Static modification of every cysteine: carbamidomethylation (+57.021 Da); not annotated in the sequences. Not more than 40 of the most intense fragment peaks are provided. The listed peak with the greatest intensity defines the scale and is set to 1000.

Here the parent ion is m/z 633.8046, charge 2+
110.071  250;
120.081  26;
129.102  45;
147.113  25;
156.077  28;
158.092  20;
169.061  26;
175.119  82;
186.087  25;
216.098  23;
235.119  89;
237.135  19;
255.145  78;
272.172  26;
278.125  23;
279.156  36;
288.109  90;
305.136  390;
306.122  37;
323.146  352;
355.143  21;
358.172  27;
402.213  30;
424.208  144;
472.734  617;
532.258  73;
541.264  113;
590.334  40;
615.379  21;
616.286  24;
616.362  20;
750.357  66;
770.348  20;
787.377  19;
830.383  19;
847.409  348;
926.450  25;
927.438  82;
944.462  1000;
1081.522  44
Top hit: GQHPPCGLSSAR
Confidence: 99%
PTMs: only the fixed ones; Elemental formula: C51H83N19O17S; Calculated monoisotopic mass: 1265.5935 Da; Precursor error: +0.9 ppm; Explained intensity: 87%; Taxon: Homo sapiens; Observed mass: 1265.595 Da; Order taken from the database: G1-Q2, C6-A11
Matched peaks:
110.071  250 = Imm-H;
120.081  26 = unassigned;
129.102  45 = unassigned;
147.113  25 = unassigned;
156.077  28 = unassigned;
158.092  20 = a2;
169.061  26 = b2-NH3;
175.119  82 = y1;
186.087  25 = b2;
216.098  23 = unassigned;
235.119  89 = internal HP;
237.135  19 = unassigned;
255.145  78 = unassigned;
272.172  26 = unassigned;
278.125  23 = unassigned;
279.156  36 = unassigned;
288.109  90 = unassigned;
305.136  390 = b3-H2O;
306.122  37 = b3-NH3;
323.146  352 = b3;
355.143  21 = internal PPC;
358.172  27 = unassigned;
402.213  30 = y4-H2O;
424.208  144 = y8^2;
472.734  617 = y9^2;
532.258  73 = y10-H2O^2;
541.264  113 = y10^2;
590.334  40 = unassigned;
615.379  21 = unassigned;
616.286  24 = unassigned;
616.362  20 = unassigned;
750.357  66 = y7;
770.348  20 = unassigned;
787.377  19 = unassigned;
830.383  19 = y8-NH3;
847.409  348 = y8;
926.450  25 = y9-H2O;
927.438  82 = y9-NH3;
944.462  1000 = y9;
1081.522  44 = y10

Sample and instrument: The sample was obtained from Homo sapiens. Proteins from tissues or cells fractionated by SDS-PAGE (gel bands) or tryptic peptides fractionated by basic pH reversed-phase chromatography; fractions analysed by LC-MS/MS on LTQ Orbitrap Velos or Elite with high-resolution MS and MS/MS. The sample: clinical group: histologically normal; time: adult; material: testis; extract: basic reversed-phase peptide fractionation; method: basic reversed-phase fractionation, LTQ Orbitrap Elite; fraction: 19. Protein digestion was performed with trypsin. Spectra were acquired by HCD fragmentation.